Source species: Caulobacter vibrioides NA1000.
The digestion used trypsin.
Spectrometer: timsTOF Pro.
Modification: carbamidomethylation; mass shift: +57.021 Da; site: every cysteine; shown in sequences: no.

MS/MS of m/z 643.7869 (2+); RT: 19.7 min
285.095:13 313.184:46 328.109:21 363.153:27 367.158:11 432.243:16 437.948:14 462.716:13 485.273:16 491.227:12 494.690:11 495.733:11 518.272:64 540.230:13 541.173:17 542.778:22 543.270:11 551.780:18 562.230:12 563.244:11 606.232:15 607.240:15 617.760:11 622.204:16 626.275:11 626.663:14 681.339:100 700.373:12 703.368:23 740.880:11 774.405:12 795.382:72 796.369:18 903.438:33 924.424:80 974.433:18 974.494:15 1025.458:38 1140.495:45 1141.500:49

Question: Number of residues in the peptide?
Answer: A total of 10 residues.

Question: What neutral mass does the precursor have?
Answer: The m/z less the proton mass (1.00728), all multiplied by 2, is 1285.559 Da.

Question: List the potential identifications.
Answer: VRDFYNETDQ, 0.99

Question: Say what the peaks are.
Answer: 363.15 [y3], 606.23 [y5], 518.27 [b4], 681.34 [b5], 795.38 [b6], 924.42 [b7], 462.72 [b7²⁺], 1140.50 [b9], 1141.50 [b9 isotope]